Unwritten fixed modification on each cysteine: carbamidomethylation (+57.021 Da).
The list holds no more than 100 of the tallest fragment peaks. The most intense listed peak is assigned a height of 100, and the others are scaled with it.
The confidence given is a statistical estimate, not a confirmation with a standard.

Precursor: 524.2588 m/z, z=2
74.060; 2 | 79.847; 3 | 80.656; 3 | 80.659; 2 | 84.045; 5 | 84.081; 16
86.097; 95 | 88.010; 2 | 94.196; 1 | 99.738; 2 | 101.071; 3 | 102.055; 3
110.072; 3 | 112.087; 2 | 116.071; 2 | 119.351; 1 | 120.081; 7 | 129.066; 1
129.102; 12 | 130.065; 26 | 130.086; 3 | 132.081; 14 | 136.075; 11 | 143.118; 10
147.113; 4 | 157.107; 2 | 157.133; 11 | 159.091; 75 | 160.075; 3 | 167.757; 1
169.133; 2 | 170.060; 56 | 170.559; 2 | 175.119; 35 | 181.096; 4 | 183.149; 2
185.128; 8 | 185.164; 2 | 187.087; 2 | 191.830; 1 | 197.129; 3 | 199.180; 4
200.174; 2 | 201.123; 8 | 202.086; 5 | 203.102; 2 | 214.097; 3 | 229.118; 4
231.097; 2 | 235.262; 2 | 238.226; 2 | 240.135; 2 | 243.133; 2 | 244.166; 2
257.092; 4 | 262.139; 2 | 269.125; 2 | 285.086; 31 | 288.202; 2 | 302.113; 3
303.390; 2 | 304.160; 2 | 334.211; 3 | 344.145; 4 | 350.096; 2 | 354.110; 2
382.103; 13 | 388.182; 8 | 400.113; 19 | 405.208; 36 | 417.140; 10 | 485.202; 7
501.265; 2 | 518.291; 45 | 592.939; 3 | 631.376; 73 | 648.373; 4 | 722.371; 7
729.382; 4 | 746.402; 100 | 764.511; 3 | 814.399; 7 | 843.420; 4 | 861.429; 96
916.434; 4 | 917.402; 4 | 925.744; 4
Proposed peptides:
#1 WDDLITER 0.99
Mods: none
Calculated monoisotopic mass: 1046.5033 Da
Backbone bonds with an ion: 7 of 7
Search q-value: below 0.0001
Stretches of unproven order: none
Fragment ions:
mz,ion
175.12,y1+
304.16,y2+
405.21,y3+
518.29,y4+
631.38,y5+
746.40,y6+
861.43,y7+
302.11,b2+
417.14,b3+
157.11,y1-H2O+
388.18,y3-NH3+
501.27,y4-NH3+
729.38,y6-NH3+
843.42,y7-H2O+
201.12,int. DL-CO
203.10,int. TE-CO
229.12,int. DL
231.10,int. TE
344.15,int. DDL
74.06,imm(T)
84.05,imm(E-H2O)
86.10,imm(L/I)
102.06,imm(E)
112.09,imm(R-NH3)
159.09,imm(W)

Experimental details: Organism: Schistosoma mansoni. The sample: material: esophageal fragment of adult worm; time: adult, 45 days after mouse infection. Enzyme used for proteolysis: trypsin. Tandem mass spectra were obtained on Q Exactive HF.